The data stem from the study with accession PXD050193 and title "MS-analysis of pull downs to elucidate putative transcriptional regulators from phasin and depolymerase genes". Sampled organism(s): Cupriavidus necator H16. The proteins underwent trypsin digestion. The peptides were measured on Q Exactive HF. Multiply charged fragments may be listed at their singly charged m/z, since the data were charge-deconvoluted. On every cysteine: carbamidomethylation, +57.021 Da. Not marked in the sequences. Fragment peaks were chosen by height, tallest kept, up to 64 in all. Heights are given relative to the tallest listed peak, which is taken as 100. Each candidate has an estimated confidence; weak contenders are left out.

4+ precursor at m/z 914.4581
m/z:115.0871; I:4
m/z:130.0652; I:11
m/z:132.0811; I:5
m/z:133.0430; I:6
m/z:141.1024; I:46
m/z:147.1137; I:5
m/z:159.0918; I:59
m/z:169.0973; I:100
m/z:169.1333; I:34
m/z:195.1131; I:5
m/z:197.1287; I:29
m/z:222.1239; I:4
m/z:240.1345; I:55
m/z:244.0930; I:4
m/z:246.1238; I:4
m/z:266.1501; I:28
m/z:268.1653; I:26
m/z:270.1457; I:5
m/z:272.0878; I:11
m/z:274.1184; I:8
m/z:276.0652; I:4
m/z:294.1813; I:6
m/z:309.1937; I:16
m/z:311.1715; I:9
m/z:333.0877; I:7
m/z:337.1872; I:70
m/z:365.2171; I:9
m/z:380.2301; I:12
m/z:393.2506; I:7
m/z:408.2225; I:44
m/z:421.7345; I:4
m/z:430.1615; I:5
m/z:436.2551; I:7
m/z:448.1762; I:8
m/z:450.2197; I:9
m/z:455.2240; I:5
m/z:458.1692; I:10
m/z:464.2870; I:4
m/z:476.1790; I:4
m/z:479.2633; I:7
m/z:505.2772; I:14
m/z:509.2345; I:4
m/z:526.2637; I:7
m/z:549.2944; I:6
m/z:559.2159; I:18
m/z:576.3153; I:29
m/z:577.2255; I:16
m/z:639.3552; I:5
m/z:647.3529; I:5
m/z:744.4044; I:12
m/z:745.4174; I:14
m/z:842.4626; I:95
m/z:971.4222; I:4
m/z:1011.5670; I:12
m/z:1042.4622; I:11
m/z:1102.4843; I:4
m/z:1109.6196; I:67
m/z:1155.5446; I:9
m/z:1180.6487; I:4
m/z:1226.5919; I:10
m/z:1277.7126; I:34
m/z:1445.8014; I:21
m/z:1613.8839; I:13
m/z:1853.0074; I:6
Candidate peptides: {"DSSWTPATANALCDGALAPAAPAPAPAPVAPPVVSSEK": "90%"}
Modified residues: only the fixed ones; Chemical formula: C161H252N42O53S; Monoisotopic mass: 3653.8036 Da; Precursor mass error: -0.1 ppm; Protein match: OmpA family protein (H16_A0788, Q0KDI6); Order not shown by the fragments: D1-W4, P6-A11, L12-A18, P19-A21, P22-A23, P24-A25, P28-A30, P32-V33, S35-E37
Peak labels:
842.4626: y(8)
337.1872: int(PAAP)
1109.6196: y(11)
159.0918: immonium W
240.1345: int(APA)
408.2225: int(PAAPA)
1277.7126: y(13)
266.1501: int(PAP)
268.1653: int(APV)
1445.8014: y(15)
559.2159: b(5)-H2O
577.2255: b(5)
745.4174: y(7)
505.2772: int(PAAPAP)
1613.8839: y(17)
272.0878: b(3)-H2O
458.1692: b(4)-H2O
311.1715: int(APAA)
450.2197: y(4)
365.2171: int(PAPV)
436.2551: int(PAPVA)
393.2506: int(PPVV)
526.2637: int(PATANA)
333.0877: int(CDG)
294.1813: int(PPV)
1853.0074: y(20)
549.2944: y(5)
133.0430: immonium C(cam)
639.3552: y(13)²⁺
147.1137: y(1)
455.2240: int(PATAN)
270.1457: int(TPA)
421.7345: y(8)²⁺
244.0930: int(DGA)
476.1790: b(4)
1102.4843: b(11)
1180.6487: y(12)